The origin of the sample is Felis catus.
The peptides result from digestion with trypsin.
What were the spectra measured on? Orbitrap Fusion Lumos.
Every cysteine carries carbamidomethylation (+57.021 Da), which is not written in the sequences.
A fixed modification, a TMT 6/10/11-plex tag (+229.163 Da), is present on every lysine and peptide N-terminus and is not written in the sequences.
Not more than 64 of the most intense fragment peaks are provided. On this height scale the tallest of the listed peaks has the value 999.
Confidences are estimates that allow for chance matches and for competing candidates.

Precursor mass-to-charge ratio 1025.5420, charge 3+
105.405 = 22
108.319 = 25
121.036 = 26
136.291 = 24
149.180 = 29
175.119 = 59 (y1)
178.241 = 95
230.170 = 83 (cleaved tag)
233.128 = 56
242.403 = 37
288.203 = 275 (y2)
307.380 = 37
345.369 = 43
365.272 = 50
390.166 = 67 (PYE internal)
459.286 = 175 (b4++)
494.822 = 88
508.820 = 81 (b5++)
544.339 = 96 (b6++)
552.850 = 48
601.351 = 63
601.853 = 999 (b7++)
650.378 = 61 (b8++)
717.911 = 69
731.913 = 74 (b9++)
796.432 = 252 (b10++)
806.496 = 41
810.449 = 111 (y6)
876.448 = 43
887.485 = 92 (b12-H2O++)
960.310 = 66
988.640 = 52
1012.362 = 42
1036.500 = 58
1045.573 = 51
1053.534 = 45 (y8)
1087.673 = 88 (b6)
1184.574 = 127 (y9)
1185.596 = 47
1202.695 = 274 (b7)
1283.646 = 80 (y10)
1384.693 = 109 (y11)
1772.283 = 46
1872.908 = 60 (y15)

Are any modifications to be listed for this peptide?
Negative.

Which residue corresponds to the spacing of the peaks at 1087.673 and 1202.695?
Difference 115.022, in line with aspartate (D) (residue mass 115.027).

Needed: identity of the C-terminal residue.
Arginine (R).

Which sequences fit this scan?
KGICVADPYEVTVMQDFFIDLR, firm, 99%

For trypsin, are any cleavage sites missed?
Missed sites: 1, after K1.